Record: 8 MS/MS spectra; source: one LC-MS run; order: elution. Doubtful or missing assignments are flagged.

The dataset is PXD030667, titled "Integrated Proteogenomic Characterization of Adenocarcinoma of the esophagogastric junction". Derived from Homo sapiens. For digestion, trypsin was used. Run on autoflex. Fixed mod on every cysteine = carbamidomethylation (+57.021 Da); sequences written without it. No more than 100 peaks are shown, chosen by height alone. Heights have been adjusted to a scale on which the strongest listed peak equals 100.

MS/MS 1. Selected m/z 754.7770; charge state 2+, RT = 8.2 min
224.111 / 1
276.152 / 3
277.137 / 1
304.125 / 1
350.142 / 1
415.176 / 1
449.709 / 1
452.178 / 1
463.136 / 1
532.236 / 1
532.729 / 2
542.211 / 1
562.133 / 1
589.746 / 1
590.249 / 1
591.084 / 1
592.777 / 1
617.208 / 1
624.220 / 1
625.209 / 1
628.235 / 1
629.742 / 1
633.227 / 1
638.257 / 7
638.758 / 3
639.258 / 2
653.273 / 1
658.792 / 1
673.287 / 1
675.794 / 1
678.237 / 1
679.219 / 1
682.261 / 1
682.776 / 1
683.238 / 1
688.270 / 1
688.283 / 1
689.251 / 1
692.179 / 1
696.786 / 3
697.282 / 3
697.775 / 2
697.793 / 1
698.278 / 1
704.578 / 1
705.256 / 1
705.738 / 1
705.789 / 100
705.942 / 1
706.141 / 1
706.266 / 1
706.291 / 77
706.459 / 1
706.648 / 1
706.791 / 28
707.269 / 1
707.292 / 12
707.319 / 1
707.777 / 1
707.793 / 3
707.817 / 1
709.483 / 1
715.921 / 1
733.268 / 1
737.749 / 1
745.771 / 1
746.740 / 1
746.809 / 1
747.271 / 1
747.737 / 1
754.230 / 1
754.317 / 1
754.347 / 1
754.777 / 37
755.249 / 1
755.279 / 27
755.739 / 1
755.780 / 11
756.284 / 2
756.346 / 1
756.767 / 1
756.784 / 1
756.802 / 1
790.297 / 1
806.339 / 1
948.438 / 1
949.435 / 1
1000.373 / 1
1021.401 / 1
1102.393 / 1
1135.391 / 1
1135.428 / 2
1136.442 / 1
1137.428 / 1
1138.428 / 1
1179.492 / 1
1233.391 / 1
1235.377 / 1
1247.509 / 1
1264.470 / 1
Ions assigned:
- y(2) +EK, 276.15
- y(8), 948.44
- y(9)^2+ +D, 532.24
- y(10)^2+ +D, 589.75
- b(10), 1233.39
- b(10)^2+, 617.21
- y(11)-H3PO4, 1247.51
- b(7)-H3PO4, 790.30
- b(10)-H3PO4, 1135.43
- b(11)-H3PO4, 1264.47
- p-H3PO4^2+, 705.79
- p-H2O^2+, 745.77
- p^2+, 754.78
- y(10)^2+ isotope, 590.25
- p^2+ isotope, 755.28
- p^2+ 2nd isotope, 755.78
- p^2+ 3rd isotope, 756.28
What it could be: {"YS[+79.9663]DDGNRETDEK": "90%"}
Precursor mass error: -4.6 ppm | Matched intensity: 51% | Cleavages seen: 4 of 11 | Precursor neutral mass: 1507.539 Da

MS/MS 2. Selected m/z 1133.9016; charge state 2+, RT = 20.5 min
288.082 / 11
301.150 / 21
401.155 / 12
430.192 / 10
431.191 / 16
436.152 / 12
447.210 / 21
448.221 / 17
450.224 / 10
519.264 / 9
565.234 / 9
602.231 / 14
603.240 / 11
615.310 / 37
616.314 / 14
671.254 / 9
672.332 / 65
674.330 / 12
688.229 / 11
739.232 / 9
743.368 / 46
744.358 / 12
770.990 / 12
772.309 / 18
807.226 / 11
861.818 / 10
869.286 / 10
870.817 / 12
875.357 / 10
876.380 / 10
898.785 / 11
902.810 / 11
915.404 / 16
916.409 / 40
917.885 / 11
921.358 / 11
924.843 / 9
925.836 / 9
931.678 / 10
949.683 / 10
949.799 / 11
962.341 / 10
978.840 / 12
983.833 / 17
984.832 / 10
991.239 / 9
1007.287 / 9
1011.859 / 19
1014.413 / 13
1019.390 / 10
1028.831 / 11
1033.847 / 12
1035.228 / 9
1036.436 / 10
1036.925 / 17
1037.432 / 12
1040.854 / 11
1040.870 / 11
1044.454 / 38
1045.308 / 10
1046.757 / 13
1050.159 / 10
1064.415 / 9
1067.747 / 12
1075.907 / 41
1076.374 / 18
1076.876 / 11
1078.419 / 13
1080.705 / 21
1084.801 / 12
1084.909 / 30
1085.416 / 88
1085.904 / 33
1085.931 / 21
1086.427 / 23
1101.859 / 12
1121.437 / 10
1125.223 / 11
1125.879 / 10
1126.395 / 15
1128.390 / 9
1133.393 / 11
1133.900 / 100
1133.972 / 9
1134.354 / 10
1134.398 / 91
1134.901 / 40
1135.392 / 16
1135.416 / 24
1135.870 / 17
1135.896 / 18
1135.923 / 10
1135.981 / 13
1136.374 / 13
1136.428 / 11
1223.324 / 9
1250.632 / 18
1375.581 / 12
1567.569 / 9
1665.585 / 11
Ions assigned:
- y(6), 615.31
- y(7) +G, 672.33
- y(8) +A, 743.37
- y(10) +GD, 915.40
- y(11) +E, 1044.45
- y(16), 1665.59
- y(19)^2+ +EGD, 983.83
- b(3) +NSV, 301.15
- b(4) +E, 430.19
- b(6) +GD, 602.23
- y(16)-H3PO4, 1567.57
- b(7)-H3PO4, 671.25
- b(8)-H3PO4, 772.31
- p-H3PO4^2+, 1084.91
- p^2+, 1133.90
- y(6) isotope, 616.31
- p^2+ isotope, 1134.40
- p^2+ 2nd isotope, 1134.90
- p^2+ 3rd isotope, 1135.39
What it could be: {"NSVEGDS[+79.9663]TS[+79.9663]DAEGDAGPAGQDK": "65%", "NSVEGDST[+79.9663]S[+79.9663]DAEGDAGPAGQDK": "25%", "NSVEGDS[+79.9663]T[+79.9663]SDAEGDAGPAGQDK": "5%"}
Localization is not certain.
Precursor neutral mass: 2265.789 Da

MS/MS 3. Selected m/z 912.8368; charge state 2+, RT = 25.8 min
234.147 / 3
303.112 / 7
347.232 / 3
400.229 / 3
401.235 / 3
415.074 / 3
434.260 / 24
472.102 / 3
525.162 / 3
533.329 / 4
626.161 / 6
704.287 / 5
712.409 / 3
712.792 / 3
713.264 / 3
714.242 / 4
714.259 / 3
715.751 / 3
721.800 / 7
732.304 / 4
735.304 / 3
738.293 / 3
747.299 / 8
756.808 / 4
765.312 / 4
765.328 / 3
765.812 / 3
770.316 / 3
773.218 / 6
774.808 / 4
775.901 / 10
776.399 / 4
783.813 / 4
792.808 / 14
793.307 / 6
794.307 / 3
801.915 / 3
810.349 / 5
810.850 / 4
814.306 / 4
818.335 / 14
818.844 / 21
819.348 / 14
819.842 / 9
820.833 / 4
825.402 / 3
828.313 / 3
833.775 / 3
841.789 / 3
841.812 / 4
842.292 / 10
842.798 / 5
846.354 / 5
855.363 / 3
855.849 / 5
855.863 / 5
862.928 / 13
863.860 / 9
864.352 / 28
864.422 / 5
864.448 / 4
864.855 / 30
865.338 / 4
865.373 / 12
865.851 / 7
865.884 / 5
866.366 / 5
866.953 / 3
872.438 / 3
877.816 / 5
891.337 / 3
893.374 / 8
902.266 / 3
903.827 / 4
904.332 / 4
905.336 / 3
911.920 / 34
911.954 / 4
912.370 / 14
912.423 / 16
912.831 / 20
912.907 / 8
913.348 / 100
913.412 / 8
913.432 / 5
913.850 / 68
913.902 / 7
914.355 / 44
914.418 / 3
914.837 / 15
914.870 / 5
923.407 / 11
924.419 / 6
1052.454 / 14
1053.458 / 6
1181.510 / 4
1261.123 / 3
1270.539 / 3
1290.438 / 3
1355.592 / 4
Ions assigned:
- y(2) +SK, 234.15
- y(3) +L, 347.23
- y(4) +S, 434.26
- y(5) +V, 533.33
- y(8) +DDC, 923.41
- y(9) +E, 1052.45
- y(10) +E, 1181.51
- y(12) +SS, 1355.59
- y(14)^2+ +CS[+79.9663], 841.79
- b(3) +AAC, 303.11
- b(7), 773.22
- b(8) +E, 902.27
- y(13)-H3PO4^2+, 712.79
- y(14)-H3PO4^2+, 792.81
- b(6)-H2O, 626.16
- p-H3PO4^2+, 863.86
- p-H2O^2+, 903.83
- y(14)-H3PO4^2+ isotope, 793.31
- p-H2O^2+ isotope, 904.33
- y(8) isotope, 924.42
- y(9) isotope, 1053.46
What it could be: {"AACS[+79.9663]SSEEDDCVSLSK": "65%", "AACSS[+79.9663]SEEDDCVSLSK": "30%"}
Localization is not certain.
Precursor neutral mass: 1823.659 Da

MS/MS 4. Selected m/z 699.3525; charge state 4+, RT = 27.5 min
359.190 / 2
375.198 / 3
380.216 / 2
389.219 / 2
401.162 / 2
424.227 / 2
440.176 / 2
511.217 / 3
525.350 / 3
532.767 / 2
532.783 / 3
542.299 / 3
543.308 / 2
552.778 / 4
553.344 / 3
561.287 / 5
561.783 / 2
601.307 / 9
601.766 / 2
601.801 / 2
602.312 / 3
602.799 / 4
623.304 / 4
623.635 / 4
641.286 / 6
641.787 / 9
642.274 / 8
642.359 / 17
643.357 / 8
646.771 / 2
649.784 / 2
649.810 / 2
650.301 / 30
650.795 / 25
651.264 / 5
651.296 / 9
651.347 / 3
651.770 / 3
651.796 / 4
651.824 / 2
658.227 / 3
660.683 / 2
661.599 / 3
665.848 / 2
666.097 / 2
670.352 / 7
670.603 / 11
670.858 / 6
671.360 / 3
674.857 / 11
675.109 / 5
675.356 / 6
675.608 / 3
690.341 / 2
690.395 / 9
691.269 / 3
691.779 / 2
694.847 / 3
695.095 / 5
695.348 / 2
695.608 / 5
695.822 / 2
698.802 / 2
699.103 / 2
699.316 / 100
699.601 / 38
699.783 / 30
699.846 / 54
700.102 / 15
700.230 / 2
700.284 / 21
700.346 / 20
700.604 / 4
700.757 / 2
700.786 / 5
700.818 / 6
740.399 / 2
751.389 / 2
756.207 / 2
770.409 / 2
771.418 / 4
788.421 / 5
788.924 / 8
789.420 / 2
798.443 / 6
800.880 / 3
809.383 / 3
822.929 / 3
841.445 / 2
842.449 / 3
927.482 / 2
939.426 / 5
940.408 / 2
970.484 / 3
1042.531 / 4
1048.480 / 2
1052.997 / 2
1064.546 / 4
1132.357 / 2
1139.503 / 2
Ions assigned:
- y(6), 642.36
- y(8) +VG, 798.44
- y(9) +E, 927.48
- y(10) +H, 1064.55
- y(10)^2+, 532.78
- y(15)^2+, 788.42
- y(20)^2+, 1053.00
- b(5), 553.34
- b(6) +H, 690.40
- b(7)^2+ +S, 389.22
- b(15)^2+, 809.38
- b(17)^3+ +IH, 623.30
- y(16)-H3PO4^2+, 822.93
- b(7)-H2O^2+, 380.22
- b(8)-NH3^2+, 424.23
- b(11)-H3PO4^2+, 561.29
- b(11)-NH3^2+, 601.77
- b(12)-H2O^2+, 649.81
- b(12)-NH3^2+, 650.30
- b(15)-NH3^2+, 800.88
- a(5), 525.35
- p-H3PO4^4+, 674.86
- p-H2O^4+, 694.85
- p-NH3^4+, 695.10
- int. TGVT, 359.19
- b(17)^3+ isotope, 623.64
- y(6) isotope, 643.36
- p-H3PO4^4+ isotope, 675.11
- p-H3PO4^4+ 2nd isotope, 675.36
- p-H3PO4^4+ 3rd isotope, 675.61
- p-NH3^4+ isotope, 695.35
- y(15)^2+ isotope, 788.92
- y(15)^2+ 2nd isotope, 789.42
What it could be: {"SVRPIHSSTSS[+79.9663]PTISIHEVGHTGVTK": "85%", "SVRPIHSSTS[+79.9663]SPTISIHEVGHTGVTK": "10%"}
Localization is not certain.
Precursor mass error: -0.1 ppm | Matched intensity: 25% | Cleavages seen: 9 of 25 | Precursor neutral mass: 2793.381 Da

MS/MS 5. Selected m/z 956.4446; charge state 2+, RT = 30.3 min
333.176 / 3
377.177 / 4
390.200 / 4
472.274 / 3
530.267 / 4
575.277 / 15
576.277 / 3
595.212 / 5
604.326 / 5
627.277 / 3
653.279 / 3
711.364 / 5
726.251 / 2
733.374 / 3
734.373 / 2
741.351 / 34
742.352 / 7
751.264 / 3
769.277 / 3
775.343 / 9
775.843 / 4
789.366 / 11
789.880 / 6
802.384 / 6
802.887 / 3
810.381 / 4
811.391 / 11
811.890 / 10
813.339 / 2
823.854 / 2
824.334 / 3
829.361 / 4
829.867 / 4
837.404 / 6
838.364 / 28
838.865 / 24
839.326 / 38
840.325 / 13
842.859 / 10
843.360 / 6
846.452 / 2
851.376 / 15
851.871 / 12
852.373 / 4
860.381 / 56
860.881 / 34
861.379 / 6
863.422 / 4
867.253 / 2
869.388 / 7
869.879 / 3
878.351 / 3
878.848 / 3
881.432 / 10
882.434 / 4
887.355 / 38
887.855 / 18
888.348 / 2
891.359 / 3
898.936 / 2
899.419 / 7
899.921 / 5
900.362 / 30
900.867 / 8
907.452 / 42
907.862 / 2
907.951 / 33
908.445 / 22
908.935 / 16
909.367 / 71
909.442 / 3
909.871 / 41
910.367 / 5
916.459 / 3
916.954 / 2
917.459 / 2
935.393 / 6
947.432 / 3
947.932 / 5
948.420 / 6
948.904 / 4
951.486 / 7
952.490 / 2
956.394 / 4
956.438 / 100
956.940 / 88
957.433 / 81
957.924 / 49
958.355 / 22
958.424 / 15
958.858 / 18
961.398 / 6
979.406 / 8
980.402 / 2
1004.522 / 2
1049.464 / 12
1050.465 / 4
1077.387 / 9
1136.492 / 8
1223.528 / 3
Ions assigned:
- y(3) +GEK, 333.18
- y(4) +G, 390.20
- y(6) +TL, 604.33
- y(7) +E, 733.37
- y(8) +L, 846.45
- y(10) +SA, 1004.52
- b(5), 530.27
- b(7) +PN, 741.35
- b(8)-H3PO4, 810.38
- p-H3PO4^2+, 907.45
- p-H2O^2+, 947.43
- p-NH3^2+, 947.93
- p^2+, 956.44
- y(7) isotope, 734.37
- b(7) isotope, 742.35
- p-H3PO4^2+ isotope, 907.95
- p-H3PO4^2+ 2nd isotope, 908.45
- p^2+ isotope, 956.94
- p^2+ 2nd isotope, 957.43
What it could be: {"ASQSRPNS[+79.9663]SALETLGGEK": "85%", "ASQSRPNSS[+79.9663]ALETLGGEK": "15%"}
Localization is not certain.
Precursor mass error: +0.6 ppm | Matched intensity: 34% | Cleavages seen: 8 of 17 | Precursor neutral mass: 1910.875 Da

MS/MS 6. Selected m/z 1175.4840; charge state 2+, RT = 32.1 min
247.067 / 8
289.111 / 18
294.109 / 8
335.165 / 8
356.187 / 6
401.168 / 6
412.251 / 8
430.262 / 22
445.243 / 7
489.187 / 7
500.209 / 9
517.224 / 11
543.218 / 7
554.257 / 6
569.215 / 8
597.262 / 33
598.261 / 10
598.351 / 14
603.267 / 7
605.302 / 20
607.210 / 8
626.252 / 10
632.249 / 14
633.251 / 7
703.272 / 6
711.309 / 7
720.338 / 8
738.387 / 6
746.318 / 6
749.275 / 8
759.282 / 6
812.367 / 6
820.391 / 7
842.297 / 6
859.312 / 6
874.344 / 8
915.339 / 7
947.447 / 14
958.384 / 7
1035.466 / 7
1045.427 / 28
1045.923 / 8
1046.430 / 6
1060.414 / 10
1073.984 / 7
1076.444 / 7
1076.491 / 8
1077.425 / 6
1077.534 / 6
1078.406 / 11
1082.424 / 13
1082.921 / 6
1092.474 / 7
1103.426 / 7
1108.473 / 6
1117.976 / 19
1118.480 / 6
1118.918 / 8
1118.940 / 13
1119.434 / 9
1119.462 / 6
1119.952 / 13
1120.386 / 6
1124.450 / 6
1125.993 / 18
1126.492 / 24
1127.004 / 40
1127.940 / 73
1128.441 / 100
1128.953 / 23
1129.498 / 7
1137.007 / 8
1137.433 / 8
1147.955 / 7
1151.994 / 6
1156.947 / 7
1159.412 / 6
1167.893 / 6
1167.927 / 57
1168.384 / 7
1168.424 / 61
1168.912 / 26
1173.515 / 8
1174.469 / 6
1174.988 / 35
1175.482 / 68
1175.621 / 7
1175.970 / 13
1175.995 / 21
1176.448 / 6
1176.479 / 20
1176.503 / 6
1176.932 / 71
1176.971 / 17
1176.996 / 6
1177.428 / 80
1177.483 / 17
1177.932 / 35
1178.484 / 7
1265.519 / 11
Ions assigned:
- y(4), 430.26
- y(5) +S[+79.9663], 597.26
- y(8) +M[+15.9949]DV, 958.38
- y(9) +S, 1045.43
- b(3) +SNS, 289.11
- b(5) +LD, 517.22
- b(6) +D, 632.25
- b(10), 1078.41
- y(4)-H2O, 412.25
- y(6)-H3PO4, 598.35
- y(9)-H3PO4, 947.45
- b(10)-H2O, 1060.41
- p^2+, 1175.48
- y(5) isotope, 598.26
- b(6) isotope, 633.25
- y(9) isotope, 1046.43
What it could be: {"SNSLDDSTEEVQSM[+15.9949]DVS[+79.9663]PVSK": "85%", "something else": "15%"}
Precursor mass error: -1.4 ppm | Matched intensity: 18% | Cleavages seen: 8 of 20 | Precursor neutral mass: 2348.953 Da

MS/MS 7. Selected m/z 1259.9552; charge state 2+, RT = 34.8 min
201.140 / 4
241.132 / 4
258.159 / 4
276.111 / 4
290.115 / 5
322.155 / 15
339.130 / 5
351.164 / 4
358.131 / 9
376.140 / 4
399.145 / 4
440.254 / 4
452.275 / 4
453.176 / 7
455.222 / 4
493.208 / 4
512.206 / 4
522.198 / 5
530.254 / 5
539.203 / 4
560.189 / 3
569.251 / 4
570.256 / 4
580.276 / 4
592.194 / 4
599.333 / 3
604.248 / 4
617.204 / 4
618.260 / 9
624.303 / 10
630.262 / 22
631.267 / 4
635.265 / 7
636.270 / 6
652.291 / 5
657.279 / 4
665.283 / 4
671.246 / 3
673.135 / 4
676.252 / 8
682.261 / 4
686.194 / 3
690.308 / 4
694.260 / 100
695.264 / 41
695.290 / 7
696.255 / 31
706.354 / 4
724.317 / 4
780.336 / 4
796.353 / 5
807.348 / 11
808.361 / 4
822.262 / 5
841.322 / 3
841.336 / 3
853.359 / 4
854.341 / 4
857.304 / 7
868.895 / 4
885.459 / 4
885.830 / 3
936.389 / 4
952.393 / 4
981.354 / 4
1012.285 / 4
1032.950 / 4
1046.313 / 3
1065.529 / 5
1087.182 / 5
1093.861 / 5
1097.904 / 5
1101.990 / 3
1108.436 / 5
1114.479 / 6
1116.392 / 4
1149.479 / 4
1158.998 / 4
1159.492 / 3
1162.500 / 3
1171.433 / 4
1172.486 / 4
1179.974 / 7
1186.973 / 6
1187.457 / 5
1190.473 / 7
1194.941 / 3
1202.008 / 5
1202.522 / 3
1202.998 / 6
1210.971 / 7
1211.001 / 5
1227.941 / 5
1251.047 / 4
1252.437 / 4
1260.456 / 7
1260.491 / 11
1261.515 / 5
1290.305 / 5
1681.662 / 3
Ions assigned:
- y(2) +M[+15.9949]R, 322.16
- y(5) +PCD, 694.26
- y(6) +L, 807.35
- y(7) +E, 936.39
- y(9) +GD, 1108.44
- b(4), 376.14
- b(5) +Y, 539.20
- b(6) +L, 652.29
- b(8) +GS, 796.35
- b(11) +DEM[+15.9949], 1187.46
- y(5)-CH4SO, 630.26
- y(5)-H2O, 676.25
- b(4)-H2O, 358.13
- b(6)-NH3, 635.27
- p-H3PO4^2+, 1210.97
- y(5)-CH4SO isotope, 631.27
- b(6)-NH3 isotope, 636.27
- y(5) isotope, 695.26
What it could be: {"SNSSYLGSDEM[+15.9949]GS[+79.9663]GDELPCDM[+15.9949]R": "95%"}
Precursor mass error: -0.5 ppm | Matched intensity: 40% | Cleavages seen: 10 of 21 | Precursor neutral mass: 2517.896 Da

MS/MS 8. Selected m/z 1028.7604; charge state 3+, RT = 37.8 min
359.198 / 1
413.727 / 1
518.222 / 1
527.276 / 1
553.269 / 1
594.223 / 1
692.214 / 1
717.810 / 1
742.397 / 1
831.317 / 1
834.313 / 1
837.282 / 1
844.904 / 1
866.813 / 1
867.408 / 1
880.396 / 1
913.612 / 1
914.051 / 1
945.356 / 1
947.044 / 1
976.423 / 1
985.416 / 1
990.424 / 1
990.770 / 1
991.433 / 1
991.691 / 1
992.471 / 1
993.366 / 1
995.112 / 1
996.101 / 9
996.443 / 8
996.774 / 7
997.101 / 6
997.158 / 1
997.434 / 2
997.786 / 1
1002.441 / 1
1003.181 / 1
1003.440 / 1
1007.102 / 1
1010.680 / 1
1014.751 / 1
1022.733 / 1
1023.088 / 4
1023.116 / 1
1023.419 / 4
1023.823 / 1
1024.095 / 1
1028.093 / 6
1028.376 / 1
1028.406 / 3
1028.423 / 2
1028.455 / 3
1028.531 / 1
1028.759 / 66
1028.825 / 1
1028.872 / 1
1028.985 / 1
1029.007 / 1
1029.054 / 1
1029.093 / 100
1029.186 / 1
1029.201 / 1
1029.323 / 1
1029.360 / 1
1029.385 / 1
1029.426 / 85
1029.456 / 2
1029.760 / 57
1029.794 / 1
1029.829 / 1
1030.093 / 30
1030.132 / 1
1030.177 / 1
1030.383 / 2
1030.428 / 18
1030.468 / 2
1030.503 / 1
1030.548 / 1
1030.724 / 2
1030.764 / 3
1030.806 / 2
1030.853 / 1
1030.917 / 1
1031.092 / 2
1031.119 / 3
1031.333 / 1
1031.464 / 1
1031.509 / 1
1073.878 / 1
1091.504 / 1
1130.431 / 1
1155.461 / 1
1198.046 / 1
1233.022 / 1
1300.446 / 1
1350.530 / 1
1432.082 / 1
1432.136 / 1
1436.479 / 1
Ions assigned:
- y(9)^2+, 527.28
- b(6), 692.21
- b(19)^2+, 1073.88
- b(20)^2+ +L, 1130.43
- b(6)-H3PO4, 594.22
- p-H3PO4^3+, 996.10
- p-NH3^3+, 1023.09
- p^3+, 1028.76
- p-H3PO4^3+ isotope, 996.44
- p-H3PO4^3+ 2nd isotope, 996.77
- p-H3PO4^3+ 3rd isotope, 997.10
- p-NH3^3+ isotope, 1023.42
What it could be: {"S[+79.9663]HSANDSEEFFREDDGGADLHNATNLR": "45%", "SHS[+79.9663]ANDSEEFFREDDGGADLHNATNLR": "10%", "something else": "45%"}
Localization is not certain.
Precursor neutral mass: 3083.259 Da